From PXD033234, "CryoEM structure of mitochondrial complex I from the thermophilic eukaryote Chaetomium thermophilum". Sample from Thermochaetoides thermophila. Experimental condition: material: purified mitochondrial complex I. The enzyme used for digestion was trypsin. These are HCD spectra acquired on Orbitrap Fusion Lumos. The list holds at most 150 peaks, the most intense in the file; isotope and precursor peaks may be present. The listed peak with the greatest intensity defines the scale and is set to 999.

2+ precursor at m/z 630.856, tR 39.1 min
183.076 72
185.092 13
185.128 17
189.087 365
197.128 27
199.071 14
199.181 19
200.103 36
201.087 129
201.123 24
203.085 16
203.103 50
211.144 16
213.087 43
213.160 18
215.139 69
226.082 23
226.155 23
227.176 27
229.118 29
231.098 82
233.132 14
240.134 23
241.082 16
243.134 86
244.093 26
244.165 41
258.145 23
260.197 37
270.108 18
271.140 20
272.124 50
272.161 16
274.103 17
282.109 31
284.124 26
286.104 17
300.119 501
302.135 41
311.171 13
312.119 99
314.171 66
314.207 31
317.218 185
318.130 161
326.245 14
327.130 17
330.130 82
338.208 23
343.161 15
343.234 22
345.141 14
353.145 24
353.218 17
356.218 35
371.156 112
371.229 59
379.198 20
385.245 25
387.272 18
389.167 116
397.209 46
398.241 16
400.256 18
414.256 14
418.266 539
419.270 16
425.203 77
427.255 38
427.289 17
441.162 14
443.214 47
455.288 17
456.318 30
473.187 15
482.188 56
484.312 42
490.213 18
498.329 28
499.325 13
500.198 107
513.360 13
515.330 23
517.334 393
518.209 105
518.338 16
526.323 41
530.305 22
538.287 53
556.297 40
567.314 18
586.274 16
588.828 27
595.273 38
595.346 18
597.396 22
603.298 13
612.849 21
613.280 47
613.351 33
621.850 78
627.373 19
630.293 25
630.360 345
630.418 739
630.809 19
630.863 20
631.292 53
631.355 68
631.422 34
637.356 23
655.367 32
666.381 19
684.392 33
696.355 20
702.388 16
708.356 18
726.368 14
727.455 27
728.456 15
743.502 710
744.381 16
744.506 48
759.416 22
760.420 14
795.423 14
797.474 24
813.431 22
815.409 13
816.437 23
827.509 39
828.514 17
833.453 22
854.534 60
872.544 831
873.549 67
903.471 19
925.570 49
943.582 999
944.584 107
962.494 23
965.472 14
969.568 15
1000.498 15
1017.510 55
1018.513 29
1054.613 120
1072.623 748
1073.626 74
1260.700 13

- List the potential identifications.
  STEAEILVTGIK [99%]

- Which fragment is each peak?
  943.582 y9
872.544 y8
1072.623 y10
743.502 y7
418.266 y4
300.119 b3-H2O
517.334 y5
189.087 b2
317.218 y3
318.130 b3
201.087 internal EA
1054.613 y10-H2O
389.167 b4
371.156 b4-H2O
944.584 y9 isotope
500.198 b5-H2O
518.209 b5
312.119 internal EAE-H2O
243.134 internal EI
231.098 internal TE
330.130 internal EAE
621.850 precursor-H2O²⁺
1073.626 y10 isotope
183.076 internal EA-H2O
215.139 internal EI-CO
873.549 y8 isotope
314.171 internal AEI
854.534 y8-H2O
371.229 internal LVTG
203.103 internal TE-CO
925.570 y9-H2O
744.506 y7 isotope
443.214 internal EAEI
613.280 b6-H2O
213.087 internal TE-H2O
302.135 internal TEA
427.255 internal AEIL
260.197 y2
356.218 internal EIL
314.207 internal LVT
227.176 internal IL
284.124 internal TEA-H2O
201.123 internal VT
258.145 internal VTG
240.134 internal VTG-H2O
338.208 internal EIL-H2O
199.181 internal IL-CO
490.213 a5
400.256 y4-H2O
213.160 internal LV
455.288 internal EILV
427.289 internal ILVT
744.381 b7
419.270 y4 isotope
272.161 internal TGI
518.338 y5 isotope
326.245 internal ILV
726.368 b7-H2O
1260.700 precursor
499.325 y5-H2O

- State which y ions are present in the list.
  y2, y3, y4, y5, y7, y8, y9 and y10.

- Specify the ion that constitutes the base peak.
  m/z 943.582 is y9: the last 9 residues (AEILVTGIK), charge 1+.

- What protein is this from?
  ATP synthase subunit beta (CTHT_0006240, G0RYC9, Chaetomium thermophilum), residues 170 to 181.